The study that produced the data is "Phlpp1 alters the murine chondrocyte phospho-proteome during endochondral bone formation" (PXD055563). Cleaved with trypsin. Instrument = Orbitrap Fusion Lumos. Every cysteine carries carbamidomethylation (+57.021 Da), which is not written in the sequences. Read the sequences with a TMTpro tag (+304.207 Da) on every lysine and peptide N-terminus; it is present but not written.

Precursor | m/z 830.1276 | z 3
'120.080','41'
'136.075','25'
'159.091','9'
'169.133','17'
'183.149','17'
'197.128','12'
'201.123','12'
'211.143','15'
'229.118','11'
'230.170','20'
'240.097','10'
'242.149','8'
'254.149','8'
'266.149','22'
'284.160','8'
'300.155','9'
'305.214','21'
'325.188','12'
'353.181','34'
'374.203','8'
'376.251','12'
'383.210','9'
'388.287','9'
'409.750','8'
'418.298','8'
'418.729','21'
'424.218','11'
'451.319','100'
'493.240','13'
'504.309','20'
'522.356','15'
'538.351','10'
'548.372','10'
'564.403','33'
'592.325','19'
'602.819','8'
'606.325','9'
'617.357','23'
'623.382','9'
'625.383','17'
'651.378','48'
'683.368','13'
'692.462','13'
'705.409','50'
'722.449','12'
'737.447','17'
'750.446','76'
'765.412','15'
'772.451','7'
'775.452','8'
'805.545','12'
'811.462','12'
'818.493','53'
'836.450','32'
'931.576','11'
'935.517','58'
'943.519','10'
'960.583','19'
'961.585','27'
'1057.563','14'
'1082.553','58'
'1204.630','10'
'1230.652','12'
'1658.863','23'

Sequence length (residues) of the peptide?
It has 16 residues.

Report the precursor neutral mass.
The calculation (m/z − 1.00728) × 3 returns 2487.361 Da.

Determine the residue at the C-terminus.
Lysine (K).

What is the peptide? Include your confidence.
{"M(ox)VVDAVM(ox)MLDELLQLK": "95%"}

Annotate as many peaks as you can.
451.319: y1
564.403: y2
692.462: y3
805.545: y4
765.412: b4
836.450: b5
935.517: b6
1082.553: b7
772.451: b5-CH4SO
305.214: cleaved tag

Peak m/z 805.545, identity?
It is y4 at m/z 805.545: the last 4 residues (LQLK), charge 1+.

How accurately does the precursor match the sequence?
Since the calculated m/z is 830.1289, the error works out to -1.5 ppm.

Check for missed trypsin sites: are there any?
None were missed.